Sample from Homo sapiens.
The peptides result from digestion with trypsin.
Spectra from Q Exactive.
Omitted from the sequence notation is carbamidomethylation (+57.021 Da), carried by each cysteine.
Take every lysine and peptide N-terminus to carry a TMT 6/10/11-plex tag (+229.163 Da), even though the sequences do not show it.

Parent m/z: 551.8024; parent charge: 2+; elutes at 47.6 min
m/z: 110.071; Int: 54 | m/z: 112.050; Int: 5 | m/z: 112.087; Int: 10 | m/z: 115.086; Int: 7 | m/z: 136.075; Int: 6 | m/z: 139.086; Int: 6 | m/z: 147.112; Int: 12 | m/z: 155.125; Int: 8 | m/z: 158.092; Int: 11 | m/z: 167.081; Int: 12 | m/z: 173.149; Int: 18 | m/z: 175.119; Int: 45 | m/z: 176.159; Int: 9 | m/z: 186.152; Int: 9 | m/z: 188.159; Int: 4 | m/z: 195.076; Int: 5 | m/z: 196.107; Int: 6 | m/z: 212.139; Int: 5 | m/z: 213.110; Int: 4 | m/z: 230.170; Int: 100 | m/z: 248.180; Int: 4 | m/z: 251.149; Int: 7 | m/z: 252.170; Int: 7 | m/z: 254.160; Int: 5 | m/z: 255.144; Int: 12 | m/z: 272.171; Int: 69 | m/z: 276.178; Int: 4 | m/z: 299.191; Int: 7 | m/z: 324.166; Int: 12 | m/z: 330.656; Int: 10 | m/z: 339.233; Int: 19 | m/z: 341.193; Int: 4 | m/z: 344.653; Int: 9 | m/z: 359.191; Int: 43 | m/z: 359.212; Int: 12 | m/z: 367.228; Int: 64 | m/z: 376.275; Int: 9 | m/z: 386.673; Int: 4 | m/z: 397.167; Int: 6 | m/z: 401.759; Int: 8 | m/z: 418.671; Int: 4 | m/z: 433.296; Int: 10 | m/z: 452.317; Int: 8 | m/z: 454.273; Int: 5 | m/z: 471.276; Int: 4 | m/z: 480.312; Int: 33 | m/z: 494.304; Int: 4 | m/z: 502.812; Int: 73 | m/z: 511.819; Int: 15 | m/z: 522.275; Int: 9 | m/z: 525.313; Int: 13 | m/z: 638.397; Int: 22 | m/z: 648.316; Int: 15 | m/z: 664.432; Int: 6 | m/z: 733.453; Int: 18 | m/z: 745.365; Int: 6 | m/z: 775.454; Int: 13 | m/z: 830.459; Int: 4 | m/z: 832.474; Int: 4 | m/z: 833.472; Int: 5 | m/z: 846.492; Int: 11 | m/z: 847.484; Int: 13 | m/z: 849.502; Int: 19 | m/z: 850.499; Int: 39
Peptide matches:
#1 HIALS[Phospho]PR, probability 90%
#2 HLALS[Phospho]PR, probability 10%
Mass alone cannot separate the I and L versions.
Calculated monoisotopic mass: 1101.5899 Da; Error: +0.3 ppm; Backbone bonds with an ion: 5 of 6; Measured neutral mass: 1101.590 Da; Order not shown by the fragments: A3-L4
Explained peaks (best match): {"110.071": "imm H", "112.087": "imm R-NH3", "158.092": "y1-NH3+", "175.119": "y1+", "230.170": "tag ion", "254.160": "y2-H2O+", "255.144": "y2-NH3+", "272.171": "y2+", "339.233": "a1+", "341.193": "y3-H3PO4+", "367.228": "b1+", "452.317": "a2+", "454.273": "y4-H3PO4+", "480.312": "b2+", "502.812": "parent-H3PO4++", "525.313": "y5-H3PO4+", "638.397": "y6-H3PO4+", "664.432": "b4+", "733.453": "b5-H3PO4+"}